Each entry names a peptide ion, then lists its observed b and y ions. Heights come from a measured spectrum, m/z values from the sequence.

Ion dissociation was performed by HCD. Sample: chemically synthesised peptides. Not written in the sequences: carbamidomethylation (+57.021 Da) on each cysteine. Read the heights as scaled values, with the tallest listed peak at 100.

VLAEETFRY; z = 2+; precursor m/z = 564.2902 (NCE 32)
213.160 (I=24) = b2
284.197 (I=4) = b3
338.182 (I=2) = y2
485.251 (I=4) = y3
586.298 (I=11) = y4
715.341 (I=19) = y5
844.384 (I=25) = y6
915.421 (I=100) = y7
1028.505 (I=15) = y8

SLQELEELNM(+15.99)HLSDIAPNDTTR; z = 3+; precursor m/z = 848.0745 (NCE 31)
175.119 (I=10) = y1
201.123 (I=25) = b2
276.167 (I=5) = y2
329.182 (I=18) = b3
352.172 (I=9) = y6(2+)
377.214 (I=25) = y3
458.225 (I=23) = b4
492.241 (I=8) = y4
571.309 (I=3) = b5
606.284 (I=7) = y5
670.334 (I=12) = y12(2+)
700.351 (I=2) = b6
703.337 (I=100) = y6
743.851 (I=7) = y13(2+)
774.374 (I=61) = y7
800.873 (I=15) = y14(2+)
857.415 (I=14) = y15(2+)
887.458 (I=33) = y8
921.936 (I=15) = y16(2+)
986.457 (I=26) = y17(2+)
1002.485 (I=24) = y9
1043.000 (I=26) = y18(2+)
1089.517 (I=67) = y10
1107.521 (I=20) = y19(2+)
1171.550 (I=7) = y20(2+)
1202.601 (I=25) = y11
1339.660 (I=16) = y12

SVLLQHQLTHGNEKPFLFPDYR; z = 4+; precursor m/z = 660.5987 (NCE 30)
175.119 (I=4) = y1
187.108 (I=53) = b2
275.635 (I=18) = y4(2+)
300.192 (I=38) = b3
338.182 (I=100) = y2
349.169 (I=3) = y5(2+)
413.276 (I=4) = b4
453.209 (I=3) = y3
527.771 (I=15) = y8(2+)
540.604 (I=3) = y13(3+)
550.262 (I=64) = y4
561.637 (I=3) = b15(3+)
648.355 (I=4) = b17(3+)
697.330 (I=38) = y5
700.353 (I=40) = y17(3+)
729.378 (I=9) = b13(2+)
741.872 (I=8) = y12(2+)
743.040 (I=12) = y18(3+)
780.734 (I=19) = y19(3+)
793.426 (I=4) = b14(2+)
810.414 (I=42) = y6
818.429 (I=54) = y20(3+)
822.425 (I=5) = b21(3+)
860.926 (I=11) = y14(2+)
917.468 (I=5) = y15(2+)
957.483 (I=12) = y7
981.497 (I=5) = y16(2+)
1050.026 (I=12) = y17(2+)
1054.536 (I=57) = y8

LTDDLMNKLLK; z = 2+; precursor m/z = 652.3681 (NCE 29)
147.113 (I=37) = y1
215.139 (I=35) = b2
260.197 (I=21) = y2
330.166 (I=5) = b3
373.281 (I=10) = y3
430.275 (I=4) = y7(2+)
445.193 (I=28) = b4
466.231 (I=2) = b8(2+)
487.789 (I=17) = y8(2+)
501.376 (I=7) = y4
522.773 (I=2) = b9(2+)
545.302 (I=44) = y9(2+)
558.277 (I=7) = b5
579.315 (I=1) = b10(2+)
595.826 (I=100) = y10(2+)
615.419 (I=21) = y5
689.317 (I=4) = b6
746.459 (I=46) = y6
803.360 (I=2) = b7
859.543 (I=24) = y7
931.455 (I=15) = b8
974.570 (I=26) = y8
1044.539 (I=26) = b9
1089.597 (I=80) = y9
1157.623 (I=21) = b10
1190.645 (I=24) = y10

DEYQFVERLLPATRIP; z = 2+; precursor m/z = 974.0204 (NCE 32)
116.071 (I=15) = y1
245.077 (I=19) = b2
385.256 (I=4) = y3
408.140 (I=12) = b3
486.303 (I=4) = y4
518.835 (I=44) = y9(2+)
534.243 (I=5) = b8(2+)
536.199 (I=10) = b4
557.341 (I=3) = y5
590.785 (I=2) = b9(2+)
654.393 (I=48) = y6
683.267 (I=11) = b5
706.425 (I=5) = y12(2+)
767.477 (I=15) = y7
770.454 (I=2) = y13(2+)
782.336 (I=4) = b6
851.986 (I=43) = y14(2+)
859.947 (I=76) = b14(2+)
880.561 (I=14) = y8
911.378 (I=3) = b7
916.507 (I=100) = y15(2+)
1036.663 (I=2) = y9
1067.479 (I=5) = b8
1180.563 (I=5) = b9
1293.647 (I=19) = b10

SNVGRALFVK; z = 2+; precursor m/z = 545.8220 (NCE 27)
147.113 (I=55) = y1
202.082 (I=24) = b2
246.181 (I=26) = y2
301.151 (I=4) = b3
349.701 (I=5) = b7(2+)
393.250 (I=11) = y3
395.750 (I=1) = y7(2+)
423.235 (I=12) = b8(2+)
445.285 (I=9) = y8(2+)
472.769 (I=4) = b9(2+)
502.306 (I=5) = y9(2+)
506.334 (I=1) = y4
514.273 (I=4) = b5
577.371 (I=3) = y5
585.310 (I=4) = b6
698.394 (I=32) = b7
790.493 (I=19) = y7
845.463 (I=100) = b8
889.562 (I=11) = y8
944.531 (I=88) = b9